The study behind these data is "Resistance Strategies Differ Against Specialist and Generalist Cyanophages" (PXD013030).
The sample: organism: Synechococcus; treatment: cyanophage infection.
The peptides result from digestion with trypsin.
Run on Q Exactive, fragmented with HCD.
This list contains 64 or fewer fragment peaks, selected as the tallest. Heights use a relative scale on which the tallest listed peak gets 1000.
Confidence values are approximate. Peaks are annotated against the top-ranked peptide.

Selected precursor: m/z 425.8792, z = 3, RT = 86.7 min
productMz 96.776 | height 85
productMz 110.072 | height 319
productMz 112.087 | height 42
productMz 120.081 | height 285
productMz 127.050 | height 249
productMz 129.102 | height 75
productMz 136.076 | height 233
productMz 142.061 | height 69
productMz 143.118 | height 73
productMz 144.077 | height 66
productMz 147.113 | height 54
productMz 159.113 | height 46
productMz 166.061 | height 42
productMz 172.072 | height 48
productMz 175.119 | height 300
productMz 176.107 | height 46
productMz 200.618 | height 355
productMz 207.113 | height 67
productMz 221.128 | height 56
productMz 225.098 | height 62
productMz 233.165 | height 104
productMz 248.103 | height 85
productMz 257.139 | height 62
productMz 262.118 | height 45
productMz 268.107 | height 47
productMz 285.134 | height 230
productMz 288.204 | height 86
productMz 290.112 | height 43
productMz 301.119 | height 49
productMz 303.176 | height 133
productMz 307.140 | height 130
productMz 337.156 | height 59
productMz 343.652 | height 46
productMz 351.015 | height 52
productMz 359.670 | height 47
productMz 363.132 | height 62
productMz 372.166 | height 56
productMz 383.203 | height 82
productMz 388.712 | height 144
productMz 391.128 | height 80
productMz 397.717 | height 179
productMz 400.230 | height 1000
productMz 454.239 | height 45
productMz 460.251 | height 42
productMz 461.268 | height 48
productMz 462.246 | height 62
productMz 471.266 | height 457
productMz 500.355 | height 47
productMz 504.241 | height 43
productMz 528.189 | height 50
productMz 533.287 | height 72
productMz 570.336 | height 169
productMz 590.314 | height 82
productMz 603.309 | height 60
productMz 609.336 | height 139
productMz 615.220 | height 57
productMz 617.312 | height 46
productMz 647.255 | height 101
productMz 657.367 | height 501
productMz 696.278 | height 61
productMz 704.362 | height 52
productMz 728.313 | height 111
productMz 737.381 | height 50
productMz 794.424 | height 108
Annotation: {"110.072": "imm(H)", "112.087": "imm(R-NH3)", "120.081": "imm(F)", "136.076": "imm(Y)", "144.077": "a1", "172.072": "b1", "175.119": "y1", "200.618": "y3++", "225.098": "HS internal", "257.139": "FH-CO internal", "285.134": "FH internal", "303.176": "y2", "307.140": "a2", "372.166": "FHS internal", "383.203": "y3-NH3", "388.712": "y7-H2O++", "397.717": "y7++", "400.230": "y3", "454.239": "y4-NH3", "462.246": "y8-H2O++", "471.266": "y4", "570.336": "y5", "657.367": "y6", "794.424": "y7"}
Suggested sequence: [Carbamidomethyl]-NYFHSVAPQR, 85%
PTMs: carbamidomethylation on the N-terminus | Calculated mass: 1274.6156 Da | Precursor mass error: +0.1 ppm | Bonds covered: 8 of 9 | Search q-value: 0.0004